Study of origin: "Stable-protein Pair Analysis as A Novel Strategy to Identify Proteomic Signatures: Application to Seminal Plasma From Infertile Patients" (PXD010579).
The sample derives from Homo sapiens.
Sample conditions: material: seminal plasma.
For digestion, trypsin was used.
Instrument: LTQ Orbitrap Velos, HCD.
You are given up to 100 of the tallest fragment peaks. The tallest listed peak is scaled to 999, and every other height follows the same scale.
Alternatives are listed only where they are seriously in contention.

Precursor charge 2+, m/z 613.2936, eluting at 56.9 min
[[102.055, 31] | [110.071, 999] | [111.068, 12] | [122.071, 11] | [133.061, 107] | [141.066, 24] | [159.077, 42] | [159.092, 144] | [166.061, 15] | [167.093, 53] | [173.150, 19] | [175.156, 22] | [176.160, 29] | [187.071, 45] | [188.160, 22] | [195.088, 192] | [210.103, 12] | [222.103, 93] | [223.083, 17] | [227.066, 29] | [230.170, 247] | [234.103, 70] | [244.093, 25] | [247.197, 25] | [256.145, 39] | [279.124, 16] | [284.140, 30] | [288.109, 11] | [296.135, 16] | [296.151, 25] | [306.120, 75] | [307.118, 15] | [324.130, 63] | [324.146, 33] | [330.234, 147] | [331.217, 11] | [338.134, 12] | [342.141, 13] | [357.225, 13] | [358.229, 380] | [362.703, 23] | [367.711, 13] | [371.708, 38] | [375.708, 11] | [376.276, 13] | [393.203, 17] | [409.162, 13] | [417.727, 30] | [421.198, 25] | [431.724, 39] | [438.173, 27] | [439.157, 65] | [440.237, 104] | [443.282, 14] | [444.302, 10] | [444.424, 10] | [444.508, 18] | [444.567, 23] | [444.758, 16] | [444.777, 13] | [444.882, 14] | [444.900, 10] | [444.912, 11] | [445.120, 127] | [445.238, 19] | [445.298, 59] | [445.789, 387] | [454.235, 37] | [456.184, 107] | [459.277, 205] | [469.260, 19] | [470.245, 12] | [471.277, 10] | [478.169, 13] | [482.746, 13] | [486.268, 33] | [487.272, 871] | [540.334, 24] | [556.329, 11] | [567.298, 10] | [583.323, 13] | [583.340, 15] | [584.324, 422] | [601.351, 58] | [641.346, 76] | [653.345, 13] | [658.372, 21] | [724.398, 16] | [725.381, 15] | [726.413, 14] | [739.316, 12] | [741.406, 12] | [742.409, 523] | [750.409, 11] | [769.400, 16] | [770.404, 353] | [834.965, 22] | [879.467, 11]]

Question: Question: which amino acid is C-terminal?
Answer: Asparagine, written N.

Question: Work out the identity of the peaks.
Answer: immonium E (102.055); immonium H (110.071); y1+ (133.061); GE-CO internal (159.077); immonium W (159.092); HG-CO internal (167.093); GE internal (187.071); HG internal (195.088); intact tag (230.170); y2-H2O+ (244.093); PW-CO internal (256.145); PW internal (284.140); WH-CO internal (296.151); HGE-H2O internal (306.120); HGE internal (324.130); WH internal (324.146); a1+ (330.234); b1+ (358.229); PWH internal (421.198); y4-H2O+ (438.173); y4-NH3+ (439.157); b5++ (454.235); y4+ (456.184); a2+ (459.277); b2-H2O+ (469.260); b2-NH3+ (470.245); b6++ (482.746); b2+ (487.272); a3+ (556.329); b3-NH3+ (567.298); b3+ (584.324); y6+ (739.316); a4+ (742.409); b4+ (770.404)

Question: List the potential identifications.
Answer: (tmt)-QEPWHGEN
Confidence: 0.98

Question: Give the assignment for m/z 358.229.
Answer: m/z 358.229 represents b1+, namely the first residue (Q), charge 1+.

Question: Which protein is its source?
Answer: Semenogelin-1 (SEMG1, P04279), residues 395 to 402.

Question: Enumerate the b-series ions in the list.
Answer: b1, b2, b3, b4, b5 and b6.

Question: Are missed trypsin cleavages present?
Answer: Missed cleavages: none.